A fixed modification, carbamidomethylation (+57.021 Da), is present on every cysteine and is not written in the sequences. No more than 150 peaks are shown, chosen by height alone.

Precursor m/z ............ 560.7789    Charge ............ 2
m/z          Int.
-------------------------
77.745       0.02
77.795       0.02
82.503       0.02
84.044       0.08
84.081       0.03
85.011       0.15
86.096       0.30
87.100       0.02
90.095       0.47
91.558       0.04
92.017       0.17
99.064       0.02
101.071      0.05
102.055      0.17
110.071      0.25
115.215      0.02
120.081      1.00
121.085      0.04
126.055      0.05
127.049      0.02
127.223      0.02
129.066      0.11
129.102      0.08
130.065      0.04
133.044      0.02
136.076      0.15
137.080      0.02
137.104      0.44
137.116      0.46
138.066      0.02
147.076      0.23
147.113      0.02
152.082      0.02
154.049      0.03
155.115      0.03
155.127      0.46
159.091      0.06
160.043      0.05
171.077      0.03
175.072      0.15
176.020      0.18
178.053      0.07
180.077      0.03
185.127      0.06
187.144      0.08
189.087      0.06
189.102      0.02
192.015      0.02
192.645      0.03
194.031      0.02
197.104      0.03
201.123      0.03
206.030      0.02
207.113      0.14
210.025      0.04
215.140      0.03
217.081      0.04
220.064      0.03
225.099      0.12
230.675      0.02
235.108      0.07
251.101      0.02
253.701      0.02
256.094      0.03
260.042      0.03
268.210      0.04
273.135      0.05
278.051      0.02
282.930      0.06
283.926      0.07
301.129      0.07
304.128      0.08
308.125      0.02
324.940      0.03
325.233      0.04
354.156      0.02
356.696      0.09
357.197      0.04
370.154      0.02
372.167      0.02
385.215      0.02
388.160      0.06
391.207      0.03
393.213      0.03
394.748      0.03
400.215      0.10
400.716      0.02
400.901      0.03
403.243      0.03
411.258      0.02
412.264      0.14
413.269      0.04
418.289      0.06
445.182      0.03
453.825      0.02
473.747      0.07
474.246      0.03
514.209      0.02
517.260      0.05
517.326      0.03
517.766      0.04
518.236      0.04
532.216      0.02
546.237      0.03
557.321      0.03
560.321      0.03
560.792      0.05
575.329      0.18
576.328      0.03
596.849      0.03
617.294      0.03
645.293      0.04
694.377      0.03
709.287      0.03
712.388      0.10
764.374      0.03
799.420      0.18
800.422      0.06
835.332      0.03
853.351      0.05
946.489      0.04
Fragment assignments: 86.10 imm. L/I, 87.10 imm. L/I 13C, 110.07 imm. H, 120.08 imm. F, 121.09 imm. F 13C, 136.08 imm. Y, 137.08 imm. Y 13C, 137.12 y1-H2O+, 147.08 a2+, 155.13 y1+, 175.07 b2+, 197.10 int. SH-CO, 207.11 int. SF-CO, 225.10 int. SH, 235.11 int. SF, 251.10 int. YS, 268.21 y2+, 273.14 int. HY-CO, 301.13 int. HY, 304.13 b3-H2O+, 308.13 int. YSG, 325.23 y3+, 354.16 int. FSH-H2O, 356.70 y6++, 357.20 y6++ 13C, 370.15 int. SHY-H2O, 372.17 int. FSH, 388.16 int. SHY, 391.21 y7-H2O++, 400.22 y7++, 400.72 y7++ 13C, 412.26 y4+, 413.27 y4+ 13C, 445.18 int. HYSG, 473.75 y8++, 474.25 y8++ 13C, 517.26 y9++, 517.77 y9++ 13C, 518.24 a5+, 546.24 b5+, 557.32 y5-H2O+, 575.33 y5+, 576.33 y5+ 13C, 694.38 y6-H2O+, 709.29 b6+, 712.39 y6+, 799.42 y7+, 800.42 y7+ 13C, 835.33 b8-H2O+, 853.35 b8+, 946.49 y8+
Best hit: SSFSHYSGLK(+8.01)
Confidence: 0.99
Not ruled out: none
Modified residues: a heavy SILAC label on K10; Monoisotopic mass: 1119.5440 Da; Error: -0.7 ppm; Explained intensity: 58%; Cleavages seen: 9 of 9; Source protein: SERPINE1 mRNA-binding protein 1 (SERBP1, Q8NC51); Organism: Homo sapiens; Observed mass: 1119.543 Da; Residues the ladder does not order: none

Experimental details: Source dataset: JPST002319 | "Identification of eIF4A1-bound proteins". Sampled organism(s): Homo sapiens. Sample details: strain: HEK293; material: cells; extract: streptavidin pulldown; silac mix: light naive cells vs heavy SBP-tagged eIF4A1-expressing cells. The protease here was trypsin. MS/MS acquired on Q Exactive.